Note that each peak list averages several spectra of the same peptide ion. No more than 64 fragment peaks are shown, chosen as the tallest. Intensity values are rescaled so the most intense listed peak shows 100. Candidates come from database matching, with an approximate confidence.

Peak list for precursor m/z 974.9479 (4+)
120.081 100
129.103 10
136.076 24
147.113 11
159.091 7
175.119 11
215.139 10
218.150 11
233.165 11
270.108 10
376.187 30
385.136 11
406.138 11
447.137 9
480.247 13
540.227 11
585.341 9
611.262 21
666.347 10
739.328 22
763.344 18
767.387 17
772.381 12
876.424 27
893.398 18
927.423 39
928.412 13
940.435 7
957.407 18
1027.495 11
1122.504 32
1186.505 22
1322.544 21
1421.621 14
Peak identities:
F immonium	120.081
y1	175.119
int(LT)	215.139
int(FID)	376.187
b4	406.138
int(DSED)	447.137
y4	540.227
y5	611.262
y6	739.328
b7	763.344
b8	876.424
y8-CH4SO	893.398
y8	957.407
y10-CH4SO	1122.504
y10	1186.505
b12	1322.544
b13	1421.621
Assignment: SGM[Oxidation]NPFLLDSEDVFIDLLTDSGTGAVTQSMQAAM[Oxidation]M[Oxidation]R, good
Modifications: oxidation on M3, oxidation on M34 and oxidation on M35
Calculated monoisotopic mass: 3895.7624 Da
Share of listed intensity explained: 64%
Protein: Tryptophanase (tnaA, P0A853)
Position in protein: 34-69
Residues the ladder does not order: S1-N4, P5-L7, D9-D12, F14-V26, T27-Q28, S29-M30, A33-M35

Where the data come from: Derived from Escherichia coli. Fragmentation by HCD.